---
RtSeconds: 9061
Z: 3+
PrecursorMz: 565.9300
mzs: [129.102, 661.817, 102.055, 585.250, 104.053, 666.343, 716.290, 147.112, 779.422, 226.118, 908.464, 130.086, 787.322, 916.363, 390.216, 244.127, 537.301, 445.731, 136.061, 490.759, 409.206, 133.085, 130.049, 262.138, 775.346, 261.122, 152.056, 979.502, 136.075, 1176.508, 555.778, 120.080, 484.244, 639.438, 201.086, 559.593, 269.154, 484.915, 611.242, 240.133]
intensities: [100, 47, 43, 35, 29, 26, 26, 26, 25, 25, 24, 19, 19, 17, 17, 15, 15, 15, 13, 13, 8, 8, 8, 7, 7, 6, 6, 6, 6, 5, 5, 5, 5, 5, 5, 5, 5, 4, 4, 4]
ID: [Carbamyl]-SDKPDMAEIEKFDK
Chance of being right: 99%
Elemental formula: C72H114N18O27S | Calculated monoisotopic mass: 1694.7822 Da | Explained intensity: 68% | Bonds covered: 11 of 13 | Protein: Thymosin beta-4 (TMSB4X, P62328) | Order taken from the database: S1-D2, P4-D5
Assigned peaks:
E immonium	102.055
M immonium	104.053
F immonium	120.080
y(1)-H2O	129.102
y(1)-NH3	130.086
y(1)	147.112
internal-AE	201.086
y(2)-H2O	244.127
y(2)	262.138
y(4)++	269.154
y(6)++	390.216
y(3)	409.206
y(7)-H2O++	445.731
y(12)+++	484.244
y(4)	537.301
y(9)++	555.778
y(11)++	661.817
y(5)	666.343
b(13)++	775.346
y(6)	779.422
y(7)	908.464
y(8)	979.502

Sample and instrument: The analysed material came from Homo sapiens. The study develops serial RNA interactome capture (serIC), repeated oligo-dT purification of UV-crosslinked poly(A) RNA-protein complexes, and applies it to nuclei of proliferating K562 cells to define the nuclear RNA-binding proteome. UV-crosslinked samples are compared with non-crosslinked controls across several replicate experiments. Whole proteomes of nuclear and cytoplasmic fractions are also measured for protein abundance. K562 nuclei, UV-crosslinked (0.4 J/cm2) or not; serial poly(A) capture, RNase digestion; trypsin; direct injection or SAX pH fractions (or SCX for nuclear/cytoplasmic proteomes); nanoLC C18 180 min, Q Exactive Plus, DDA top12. Experimental condition: strain: K562; material: nuclei; treatment: none (non-crosslinked control); extract: serial poly(A) RNA interactome capture; method: nanoLC-MS/MS Q Exactive Plus, data-dependent; fraction: strong anion exchange pH 3. Cleavage enzyme: trypsin. Method used for fragmentation: HCD.